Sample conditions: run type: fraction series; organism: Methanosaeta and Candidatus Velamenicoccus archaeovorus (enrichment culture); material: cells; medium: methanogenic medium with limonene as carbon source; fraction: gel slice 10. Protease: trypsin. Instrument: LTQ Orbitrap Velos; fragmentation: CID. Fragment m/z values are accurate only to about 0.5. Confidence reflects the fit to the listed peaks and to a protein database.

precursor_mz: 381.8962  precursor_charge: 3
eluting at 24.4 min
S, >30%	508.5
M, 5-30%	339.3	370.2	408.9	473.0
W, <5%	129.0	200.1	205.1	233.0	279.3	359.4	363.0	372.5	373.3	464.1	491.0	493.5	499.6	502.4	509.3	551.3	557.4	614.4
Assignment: GAAQVLETVKK
Reliability: 98%
Competing matches: none
Modified residues: none | Theoretical neutral mass: 1142.6659 Da | Precursor mass error: +0.7 ppm | Bond coverage: 5 of 10 | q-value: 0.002
Identified fragments: y9+++ (339.3), y6++ (359.4), y10+++ (363.0), y7++ (408.9), y8++ (473.0), y9++ (508.5)